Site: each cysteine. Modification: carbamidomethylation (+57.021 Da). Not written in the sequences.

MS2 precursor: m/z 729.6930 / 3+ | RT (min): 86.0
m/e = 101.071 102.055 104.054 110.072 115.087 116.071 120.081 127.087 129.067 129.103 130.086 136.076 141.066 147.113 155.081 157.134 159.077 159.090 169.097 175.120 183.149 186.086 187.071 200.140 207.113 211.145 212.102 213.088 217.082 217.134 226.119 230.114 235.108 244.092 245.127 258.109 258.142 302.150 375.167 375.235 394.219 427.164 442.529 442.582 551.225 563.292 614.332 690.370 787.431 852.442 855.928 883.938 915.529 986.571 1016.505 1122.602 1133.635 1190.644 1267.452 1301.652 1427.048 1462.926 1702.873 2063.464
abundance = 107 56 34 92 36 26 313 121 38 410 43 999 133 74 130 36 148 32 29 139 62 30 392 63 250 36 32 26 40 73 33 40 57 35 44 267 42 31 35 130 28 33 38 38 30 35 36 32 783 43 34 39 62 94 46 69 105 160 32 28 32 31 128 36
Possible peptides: {"ADAYGPFM(ox)QGFAKPLSDLSR": "very strong, 99%"}
PTMs: oxidation on M8; Chemical formula: C98H147N25O30S; Explained intensity: 70%; Bond coverage: 11 of 19; From protein: Phosphate acetyltransferase (HMPREF9195_00377, A0AA87NUD3)
Ions assigned: 175.12: y1, 375.24: y3, 690.37: y6, 787.43: y7, 394.22: y7^2+, 915.53: y8, 986.57: y9, 1133.64: y10, 1190.64: y11, 883.94: y16^2+, 187.07: b2, 258.11: b3, 245.13: y2-NH3, 159.08: a2, 230.11: a3, 127.09: int GP-CO, 155.08: int GP, 183.15: int PL-CO, 186.09: int QG, 200.14: int AK, 207.11: int AY-CO, 211.15: int PL, 235.11: int AY, 302.15: int GPF, 101.07: Q immonium, 104.05: M immonium, 120.08: F immonium, 136.08: Y immonium

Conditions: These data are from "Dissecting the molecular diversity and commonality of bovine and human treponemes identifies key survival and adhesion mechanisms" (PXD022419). Experimental condition: organism: Treponema sp. T19; material: cell pellet. The digestion used trypsin. Acquired on Q Exactive.